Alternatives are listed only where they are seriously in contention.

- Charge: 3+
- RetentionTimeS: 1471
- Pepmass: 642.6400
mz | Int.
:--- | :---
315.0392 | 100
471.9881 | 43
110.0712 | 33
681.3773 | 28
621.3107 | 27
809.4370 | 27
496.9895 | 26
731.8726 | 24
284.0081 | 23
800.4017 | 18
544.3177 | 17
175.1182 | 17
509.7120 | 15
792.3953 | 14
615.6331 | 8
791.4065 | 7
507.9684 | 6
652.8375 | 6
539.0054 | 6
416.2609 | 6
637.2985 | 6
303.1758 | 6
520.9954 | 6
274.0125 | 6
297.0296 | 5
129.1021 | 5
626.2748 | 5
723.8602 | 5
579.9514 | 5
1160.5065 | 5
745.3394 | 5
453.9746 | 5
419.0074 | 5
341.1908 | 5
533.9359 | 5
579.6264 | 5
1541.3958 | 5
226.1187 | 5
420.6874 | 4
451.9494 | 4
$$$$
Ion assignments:
175.1182  y1
303.1758  y2
416.2609  y3
544.3177  y4
681.3773  y5
341.1908  y5++
809.4370  y6
652.8375  y11++
731.8726  y13++
800.4017  y14++
533.9359  y14+++
579.6264  y15+++
509.7120  b9++
792.3953  y6-NH3
791.4065  y14-H2O++
621.3107  prec-CH4SO+++
226.1187  internal PQ
110.0712  H immonium
Top candidate: [Acetyl]-M[Oxidation]HHGTGPQNVQHQLQR (prob. 99%)
Modified residues: acetylation on the N-terminus and oxidation on M1 | Matched intensity: 48% | Order not fixed by the main ion series: G4-T5, G6-N9

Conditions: Taxon: Homo sapiens. Proteins were cut into peptides with trypsin. These are HCD spectra.